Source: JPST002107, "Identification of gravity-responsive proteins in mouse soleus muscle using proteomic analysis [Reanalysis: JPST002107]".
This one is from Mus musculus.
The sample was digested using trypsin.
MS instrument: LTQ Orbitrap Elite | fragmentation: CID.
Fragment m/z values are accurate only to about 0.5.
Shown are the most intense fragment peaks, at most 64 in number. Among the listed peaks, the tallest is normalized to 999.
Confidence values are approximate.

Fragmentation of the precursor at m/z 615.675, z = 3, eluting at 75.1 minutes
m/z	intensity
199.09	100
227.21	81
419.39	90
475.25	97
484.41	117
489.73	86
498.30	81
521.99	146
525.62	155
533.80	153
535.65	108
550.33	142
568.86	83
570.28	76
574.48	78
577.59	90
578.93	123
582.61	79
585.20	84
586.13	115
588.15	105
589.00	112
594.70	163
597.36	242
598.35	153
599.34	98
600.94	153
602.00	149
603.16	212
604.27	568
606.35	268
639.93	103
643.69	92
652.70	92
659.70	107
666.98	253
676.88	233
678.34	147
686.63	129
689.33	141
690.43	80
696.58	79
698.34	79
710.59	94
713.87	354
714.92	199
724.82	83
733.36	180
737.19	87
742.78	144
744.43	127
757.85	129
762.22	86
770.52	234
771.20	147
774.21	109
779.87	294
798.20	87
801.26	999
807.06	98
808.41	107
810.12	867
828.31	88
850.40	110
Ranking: {"IILNKADNLATQMLMR": "99%"}
Chemical formula: C79H141N23O23S2
Cleavages seen: 9 of 15
Protein match: Sarcalumenin (Srl, Q7TQ48)
Neutral mass: 1844.003 Da
Matched peaks:
- 419.39: y3
- 550.33: y4
- 678.34: y5
- 850.40: y7
- 696.58: y12++
- 810.12: y14++
- 227.21: b2
- 582.61: b5
- 498.30: b9++
- 533.80: b10++
- 713.87: b13++
- 770.52: b14++